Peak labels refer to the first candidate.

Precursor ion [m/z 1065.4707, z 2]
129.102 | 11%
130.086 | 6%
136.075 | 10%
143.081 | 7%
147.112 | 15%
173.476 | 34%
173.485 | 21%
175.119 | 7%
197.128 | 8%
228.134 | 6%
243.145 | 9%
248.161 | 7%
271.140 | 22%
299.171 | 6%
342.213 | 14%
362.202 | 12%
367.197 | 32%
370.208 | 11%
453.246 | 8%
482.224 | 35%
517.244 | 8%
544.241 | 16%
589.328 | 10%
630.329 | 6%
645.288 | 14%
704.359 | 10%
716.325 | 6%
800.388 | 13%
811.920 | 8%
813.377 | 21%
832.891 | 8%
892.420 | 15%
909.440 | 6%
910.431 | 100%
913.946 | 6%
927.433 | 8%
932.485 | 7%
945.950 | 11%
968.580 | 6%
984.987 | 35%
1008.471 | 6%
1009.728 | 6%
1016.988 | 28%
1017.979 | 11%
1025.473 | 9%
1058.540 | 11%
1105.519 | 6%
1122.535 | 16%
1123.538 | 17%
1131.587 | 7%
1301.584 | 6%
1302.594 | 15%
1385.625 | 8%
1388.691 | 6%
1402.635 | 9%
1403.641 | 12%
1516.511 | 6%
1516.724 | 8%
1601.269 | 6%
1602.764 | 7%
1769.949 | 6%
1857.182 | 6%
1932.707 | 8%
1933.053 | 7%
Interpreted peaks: 147.11 (y1), 367.20 (y3), 909.44 (y8), 143.08 (b2), 271.14 (b4), 370.21 (b5), 517.24 (b6), 630.33 (b7), 129.10 (y1-H2O), 130.09 (y1-NH3), 892.42 (y8-NH3), 453.25 (b6-CH4SO), 1122.54 (b12-H3PO4), 832.89 (b17-H3PO4 2+), 243.15 (a4), 342.21 (a5), 136.08 (immonium Y), 1123.54 (b12-H3PO4 isotope)
First choice: AAAGVM(ox)ITAS(ph)HNPPAYNGYK picked at isotope +1
Match confidence: 0.30
Other possibilities: AAAGVM(ox)IT(ph)ASHNPPAYNGYK picked at isotope +1 (0.25); AAAGVM(ox)ITASHNPPAY(ph)N(deam)GYK (0.20)
Measured neutral mass: 2128.927 Da (M+1 peak)

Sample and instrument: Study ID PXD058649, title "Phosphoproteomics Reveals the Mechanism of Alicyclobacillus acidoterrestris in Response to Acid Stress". The sample material stems from Alicyclobacillus acidoterrestris. The study asks how the juice-spoilage bacterium Alicyclobacillus acidoterrestris responds to acid stress at the level of protein phosphorylation. Log-phase cells were moved into medium at pH 2.0, 2.5, 3.0 or 4.0 (control) for 20 or 60 minutes and analysed by quantitative phosphoproteomics. Cells ground in liquid nitrogen, lysed in urea buffer, TCA precipitated, trypsin digested, reduced and alkylated; phosphopeptides enriched; LC-MS/MS on Q Exactive HF. Conditions of this sample: material: cells; medium: AAM medium. Digestion: trypsin. MS/MS on Q Exactive HF, fragmentation by HCD.